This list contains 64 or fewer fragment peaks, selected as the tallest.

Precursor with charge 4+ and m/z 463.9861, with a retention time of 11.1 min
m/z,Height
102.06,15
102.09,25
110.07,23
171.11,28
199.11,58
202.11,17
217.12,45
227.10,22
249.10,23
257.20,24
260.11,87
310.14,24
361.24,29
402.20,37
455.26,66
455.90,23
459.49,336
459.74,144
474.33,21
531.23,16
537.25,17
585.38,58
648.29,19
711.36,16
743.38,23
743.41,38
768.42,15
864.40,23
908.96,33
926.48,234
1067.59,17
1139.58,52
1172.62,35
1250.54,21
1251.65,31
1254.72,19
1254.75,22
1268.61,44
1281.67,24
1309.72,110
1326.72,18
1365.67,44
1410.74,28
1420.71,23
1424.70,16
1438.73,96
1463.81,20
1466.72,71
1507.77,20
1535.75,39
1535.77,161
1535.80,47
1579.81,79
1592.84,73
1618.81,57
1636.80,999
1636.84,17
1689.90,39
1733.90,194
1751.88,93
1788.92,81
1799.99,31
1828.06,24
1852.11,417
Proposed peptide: TPEHQRDFIARDLGPT (prob. 0.90)
PTMs: none
Chemical formula: C80H125N25O26
Precursor error: -4.0 ppm
Backbone bonds with an ion: 7 of 15
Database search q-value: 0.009
Source protein: Lysosomal acid glucosylceramidase (GBA1, P04062)
Protein's organism: Homo sapiens
Measured neutral mass: 1851.915 Da
Order not shown by the fragments: E3-D7, F8-D12
Peak assignments:
y2 +PT: 217.12
y15: 1751.88
b2 +TP: 199.11
b7: 864.40
b12: 1466.72
b13 +L: 1579.81
b14 +G: 1636.80
b15 +P: 1733.90
y1-H2O: 102.06
y13-H2O: 1507.77
b3-H2O: 310.14
b14-H2O: 1618.81
a2: 171.11
a12: 1438.73
parent-H2O++++: 459.49
parent-NH3++++: 459.74
int. PE: 227.10
int. HQRD: 537.25
immonium H: 110.07

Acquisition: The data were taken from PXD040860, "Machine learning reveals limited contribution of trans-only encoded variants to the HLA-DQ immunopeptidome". The sample derives from Homo sapiens. Sample details: run type: fraction series; strain: IHW09072; material: HLA-homozygous B lymphoblastoid cells; medium: RPMI with 15% fetal bovine serum and sodium pyruvate; extract: HLA-DQ-bound peptides (SPVL3 antibody affinity eluate); fraction: RP-HPLC fraction 19. Enzyme: none (no digestion step). Source instrument: TripleTOF 5600.